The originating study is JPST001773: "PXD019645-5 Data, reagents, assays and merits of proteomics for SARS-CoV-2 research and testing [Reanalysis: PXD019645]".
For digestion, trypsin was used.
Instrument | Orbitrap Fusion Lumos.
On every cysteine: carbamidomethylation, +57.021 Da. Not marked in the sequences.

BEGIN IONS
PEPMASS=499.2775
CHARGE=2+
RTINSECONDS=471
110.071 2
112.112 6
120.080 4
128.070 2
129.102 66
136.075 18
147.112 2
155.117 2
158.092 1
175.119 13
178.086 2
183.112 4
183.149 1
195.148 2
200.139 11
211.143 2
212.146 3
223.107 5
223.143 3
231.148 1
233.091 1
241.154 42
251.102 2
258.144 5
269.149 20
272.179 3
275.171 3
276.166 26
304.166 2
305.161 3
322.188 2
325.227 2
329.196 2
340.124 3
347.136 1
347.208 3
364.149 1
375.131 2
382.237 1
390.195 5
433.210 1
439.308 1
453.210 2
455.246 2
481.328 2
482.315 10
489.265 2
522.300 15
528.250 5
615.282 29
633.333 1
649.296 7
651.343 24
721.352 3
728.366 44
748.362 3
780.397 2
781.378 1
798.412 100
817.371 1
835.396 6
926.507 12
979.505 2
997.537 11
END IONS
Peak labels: 798.412 [y6], 651.343 [y5], 522.300 [y4], 175.119 [y1], 926.507 [y7], 200.139 [b2], 183.112 [b2-NH3], 120.080 [immonium F], 305.161 [y2-NH3], 347.208 [b3], 329.196 [b3-H2O], 455.246 [y7-NH3^2], 780.397 [y6-H2O], 322.188 [y2], 633.333 [y5-H2O], 158.092 [y1-NH3], 364.149 [int(FES)]
Candidates: {"AKFESLFR": 0.99}
Modifications: none
Theoretical neutral mass: 996.5393 Da
Precursor error: +1.2 ppm
Explained intensity: 36%
Neutral mass: 996.540 Da
Residues whose order the peaks leave open: S5-L6